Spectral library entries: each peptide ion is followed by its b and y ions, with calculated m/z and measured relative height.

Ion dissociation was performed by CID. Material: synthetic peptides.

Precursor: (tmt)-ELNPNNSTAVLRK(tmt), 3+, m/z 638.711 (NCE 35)
- 778.460,100.0 [y12(2+)]
- 586.340,80.0 [b3]
- 664.896,63.0 [y10(2+)]
- 721.917,53.0 [y11(2+)]
- 769.928,35.0 [b12(2+)]
- 616.370,33.0 [y9(2+)]
- 359.213,30.0 [b1]
- 376.276,30.0 [y1]
- 472.297,26.0 [b2]
- 532.377,19.0 [y2]
- 559.348,13.0 [y8(2+)]
- 797.435,13.0 [b5]
- 502.327,8.0 [y7(2+)]
- 458.811,6.0 [y6(2+)]
- 815.566,6.0 [y5]
- 911.478,6.0 [b6]
- 683.393,5.0 [b4]
- 744.529,5.0 [y4]
- 1328.785,5.0 [y10]
- 408.287,4.0 [y5(2+)]
- 645.461,4.0 [y3]
- 1003.646,4.0 [y7]
- 1170.595,4.0 [b9]
- 916.614,3.0 [y6]
- 998.510,3.0 [b7]
- 1269.664,3.0 [b10]
- 1099.558,2.0 [b8]
- 1117.689,2.0 [y8]
- 188.642,1.0 [y1(2+)]
- 266.692,1.0 [y2(2+)]
- 323.234,1.0 [y3(2+)]
- 372.768,1.0 [y4(2+)]
- 1382.748,1.0 [b11]

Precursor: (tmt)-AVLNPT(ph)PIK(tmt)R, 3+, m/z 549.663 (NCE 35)
- 371.760,100.0 [y4(2+)]
- 510.794,33.0 [y6(2+)]
- 627.403,11.0 [b4]
- 400.276,7.0 [b2]
- 462.267,7.0 [y5(2+)]
- 513.360,7.0 [b3]
- 532.377,5.0 [y2]
- 266.692,3.0 [y2(2+)]
- 736.936,3.0 [b9(2+)]
- 175.119,2.0 [y1]
- 645.461,2.0 [y3]
- 724.456,2.0 [b5]
- 301.207,1.0 [b1]
- 567.815,1.0 [y7(2+)]
- 624.357,1.0 [y8(2+)]
- 673.892,1.0 [y9(2+)]
- 742.514,1.0 [y4]
- 905.469,1.0 [b6]

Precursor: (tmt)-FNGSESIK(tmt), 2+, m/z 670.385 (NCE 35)
- 576.392,100.0 [y3]
- 376.276,94.0 [y1]
- 963.531,81.0 [y7]
- 764.378,79.0 [b5]
- 964.494,72.0 [b7]
- 377.239,56.0 [b1]
- 849.488,55.0 [y6]
- 851.410,51.0 [b6]
- 491.282,40.0 [b2]
- 489.360,29.0 [y2]
- 635.335,25.0 [b4]
- 705.434,22.0 [y4]
- 792.466,22.0 [y5]
- 548.303,18.0 [b3]

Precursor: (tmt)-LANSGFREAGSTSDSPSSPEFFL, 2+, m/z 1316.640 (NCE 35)
- 1622.797,100.0 [b14]
- 1177.559,47.0 [b21(2+)]
- 1251.093,46.0 [b22(2+)]
- 1104.600,44.0 [b8]
- 811.902,27.0 [b14(2+)]
- 1010.483,24.0 [y9]
- 1709.829,21.0 [b15]
- 652.334,15.0 [y5]
- 1980.946,14.0 [b18]
- 990.977,13.0 [b18(2+)]
- 923.451,9.0 [y8]
- 1175.637,8.0 [b9]
- 947.461,7.0 [b17(2+)]
- 1232.658,6.0 [b10]
- 1893.914,6.0 [b17]
- 975.557,4.0 [b7]
- 1212.542,4.0 [y11]
- 1420.738,4.0 [b12]
- 528.334,3.0 [b3]
- 615.366,3.0 [b4]
- 739.366,3.0 [y6]
- 855.418,3.0 [b15(2+)]
- 1145.517,3.0 [y22(2+)]
- 1457.643,3.0 [y14]
- 1507.770,3.0 [b13]
- 1813.824,3.0 [y17]
- 819.456,2.0 [b6]
- 1009.461,2.0 [y19(2+)]
- 1039.503,2.0 [b19(2+)]
- 1052.977,2.0 [y20(2+)]
- 1400.622,2.0 [y13]
- 1528.680,2.0 [y15]
- 1806.882,2.0 [b16]
- 414.291,1.0 [b2]
- 672.388,1.0 [b5]
- 903.945,1.0 [b16(2+)]
- 980.950,1.0 [y18(2+)]
- 1109.998,1.0 [y21(2+)]
- 1657.723,1.0 [y16]
- 1960.892,1.0 [y18]

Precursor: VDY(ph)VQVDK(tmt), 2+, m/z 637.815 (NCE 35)
- 491.303,100.0 [y2]
- 590.371,57.0 [y3]
- 718.430,52.0 [y4]
- 784.328,43.0 [b6]
- 557.201,34.0 [b4]
- 685.259,34.0 [b5]
- 458.132,31.0 [b3]
- 376.276,28.0 [y1]
- 817.498,17.0 [y5]
- 899.355,12.0 [b7]
- 530.768,8.0 [y6(2+)]
- 359.718,2.0 [y4(2+)]
- 1060.528,2.0 [y6]

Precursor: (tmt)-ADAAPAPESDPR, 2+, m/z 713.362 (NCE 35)
- 1154.553,100.0 [b10]
- 272.172,62.0 [y2]
- 558.308,12.0 [b4]
- 416.234,10.0 [b2]
- 1010.490,7.0 [y10]
- 726.398,5.0 [b6]
- 868.416,5.0 [y8]
- 952.494,5.0 [b8]
- 487.271,4.0 [b3]
- 474.231,2.0 [y4]
- 301.207,1.0 [b1]
- 939.453,1.0 [y9]